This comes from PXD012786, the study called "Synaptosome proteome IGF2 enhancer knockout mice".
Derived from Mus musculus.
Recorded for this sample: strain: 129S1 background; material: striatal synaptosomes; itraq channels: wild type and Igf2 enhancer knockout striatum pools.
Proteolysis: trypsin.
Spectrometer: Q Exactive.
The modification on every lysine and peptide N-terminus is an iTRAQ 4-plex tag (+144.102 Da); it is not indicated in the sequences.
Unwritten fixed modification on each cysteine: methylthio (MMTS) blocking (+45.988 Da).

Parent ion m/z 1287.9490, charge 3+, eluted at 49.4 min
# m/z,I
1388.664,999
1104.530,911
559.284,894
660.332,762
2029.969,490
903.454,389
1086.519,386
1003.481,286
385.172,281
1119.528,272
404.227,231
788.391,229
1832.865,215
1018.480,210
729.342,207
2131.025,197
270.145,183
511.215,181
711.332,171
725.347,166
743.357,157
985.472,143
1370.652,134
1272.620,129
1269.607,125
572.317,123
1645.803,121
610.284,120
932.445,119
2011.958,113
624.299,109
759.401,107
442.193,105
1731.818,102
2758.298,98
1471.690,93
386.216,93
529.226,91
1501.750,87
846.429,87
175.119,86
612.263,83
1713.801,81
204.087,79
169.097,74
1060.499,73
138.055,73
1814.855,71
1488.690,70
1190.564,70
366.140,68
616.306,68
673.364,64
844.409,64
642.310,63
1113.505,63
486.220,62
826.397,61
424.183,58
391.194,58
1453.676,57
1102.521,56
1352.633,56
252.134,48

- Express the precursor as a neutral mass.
  The neutral mass is 3860.825 Da, from (m/z − 1.00728) × 3.

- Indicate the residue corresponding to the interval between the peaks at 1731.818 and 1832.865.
  Taking the difference yields 101.047, in agreement with threonine (T), residue mass 101.048.

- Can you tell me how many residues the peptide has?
  Residues: 40.

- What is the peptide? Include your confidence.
  SATPATDGSATPATDGSVTPATDGSITPATDGSVTPATDR
Confidence in the match: high

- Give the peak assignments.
  m/z 169.10: internal PA
m/z 175.12: y1
m/z 252.13: internal ATP-H2O
m/z 270.15: internal ATP
m/z 385.17: internal PATD
m/z 386.22: b3-H2O
m/z 391.19: y3
m/z 404.23: b3
m/z 442.19: internal PATDG
m/z 529.23: internal PATDGS
m/z 559.28: y5
m/z 572.32: b5
m/z 660.33: y6
m/z 673.36: b6
m/z 759.40: y7
m/z 788.39: b7
m/z 846.43: y8
m/z 903.45: y9
m/z 932.45: b9
m/z 985.47: b10-H2O
m/z 1003.48: b10
m/z 1018.48: y10
m/z 1086.52: b11-H2O
m/z 1104.53: b11
m/z 1119.53: y11
m/z 1190.56: y12
m/z 1269.61: y13-H2O
m/z 1272.62: b13
m/z 1370.65: y14-H2O
m/z 1388.66: y14
m/z 1488.69: b15
m/z 1501.75: y15
m/z 1645.80: y17
m/z 1713.80: b18-H2O
m/z 1731.82: b18
m/z 1814.86: b19-H2O
m/z 1832.87: b19
m/z 2011.96: y21-H2O
m/z 2029.97: y21
m/z 2131.03: y22
m/z 2758.30: y29

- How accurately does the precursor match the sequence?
  The error is +2.4 ppm, given a calculated m/z of 1287.9459.

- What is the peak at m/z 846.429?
  Identity of m/z 846.429: y8 - the last 8 residues (SVTPATDR), charge 1+.

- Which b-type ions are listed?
  b3, b5, b6, b7, b9, b10, b11, b13, b15, b18 and b19.